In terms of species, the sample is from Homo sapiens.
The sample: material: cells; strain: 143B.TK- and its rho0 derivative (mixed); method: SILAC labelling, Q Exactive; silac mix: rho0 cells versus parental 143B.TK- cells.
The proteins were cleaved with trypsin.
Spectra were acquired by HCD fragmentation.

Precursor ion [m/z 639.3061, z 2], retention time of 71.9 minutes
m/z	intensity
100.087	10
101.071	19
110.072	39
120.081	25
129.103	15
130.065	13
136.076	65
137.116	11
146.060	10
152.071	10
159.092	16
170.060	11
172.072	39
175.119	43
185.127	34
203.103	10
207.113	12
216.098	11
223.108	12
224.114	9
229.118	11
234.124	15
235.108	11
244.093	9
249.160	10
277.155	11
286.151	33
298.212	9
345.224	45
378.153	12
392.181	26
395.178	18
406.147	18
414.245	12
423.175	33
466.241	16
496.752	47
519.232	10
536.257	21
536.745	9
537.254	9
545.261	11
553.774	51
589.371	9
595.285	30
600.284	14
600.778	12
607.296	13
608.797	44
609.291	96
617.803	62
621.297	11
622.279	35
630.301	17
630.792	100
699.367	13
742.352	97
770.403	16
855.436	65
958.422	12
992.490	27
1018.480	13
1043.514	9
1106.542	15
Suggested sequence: (+43.01)-QNHLFEQYR (99%)
Calculated mass: 1276.5949 Da; Precursor error: +2.2 ppm; Share of listed intensity explained: 51%; Bonds covered: 7 of 8; Source protein: Cysteine--tRNA ligase, cytoplasmic (CARS1, P49589); Residues: 108-116; Neutral mass: 1276.598 Da
Matched peaks:
- 101.071: imm. Q
- 110.072: imm. H
- 120.081: imm. F
- 136.076: imm. Y
- 172.072: b1
- 175.119: y1
- 395.178: a3
- 406.147: b3-NH3
- 423.175: b3
- 466.241: y3
- 496.752: y7^2
- 519.232: b4-NH3
- 536.257: b4
- 545.261: y8-NH3^2
- 553.774: y8^2
- 595.285: y4
- 630.301: prec-H2O^2
- 630.792: prec-NH3^2
- 742.352: y5
- 855.436: y6
- 992.490: y7
- 1106.542: y8